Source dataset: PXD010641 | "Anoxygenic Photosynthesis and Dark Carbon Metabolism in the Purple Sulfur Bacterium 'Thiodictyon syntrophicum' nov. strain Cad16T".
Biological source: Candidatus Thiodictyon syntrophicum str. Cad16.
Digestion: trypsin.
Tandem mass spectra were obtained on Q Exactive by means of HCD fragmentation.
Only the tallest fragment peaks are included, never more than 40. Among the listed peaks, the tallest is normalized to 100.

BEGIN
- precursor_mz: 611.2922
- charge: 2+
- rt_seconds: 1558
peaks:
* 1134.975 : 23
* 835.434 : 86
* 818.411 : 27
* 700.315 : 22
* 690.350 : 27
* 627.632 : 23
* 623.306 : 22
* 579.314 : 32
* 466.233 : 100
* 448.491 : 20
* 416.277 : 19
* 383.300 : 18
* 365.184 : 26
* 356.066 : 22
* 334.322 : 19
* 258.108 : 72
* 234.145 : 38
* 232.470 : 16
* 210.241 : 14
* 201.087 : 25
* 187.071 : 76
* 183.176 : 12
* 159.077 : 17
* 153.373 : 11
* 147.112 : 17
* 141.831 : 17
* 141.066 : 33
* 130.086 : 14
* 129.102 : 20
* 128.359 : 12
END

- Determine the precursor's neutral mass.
  Result 1220.570 Da; calc: (m/z − 1.00728) × 2.

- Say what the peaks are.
  147.112  y(1) +K
234.145  y(2) +S
365.184  y(3) +M
466.233  y(4) +T
579.314  y(5) +I
835.434  y(7) +QQ
187.071  b(2) +AD
258.108  b(3) +A
129.102  y(1)-H2O
130.086  y(1)-NH3
690.350  y(6)-NH3
818.411  y(7)-NH3
159.077  a(2)
201.087  int. AE

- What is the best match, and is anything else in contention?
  {"ADAEQQITMSK": "99%"}

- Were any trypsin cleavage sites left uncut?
  No missed sites.

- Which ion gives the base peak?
  For m/z 466.233, the assignment is y(4): the last 4 residues (TMSK), charge 1+.

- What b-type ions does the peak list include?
  b2 and b3.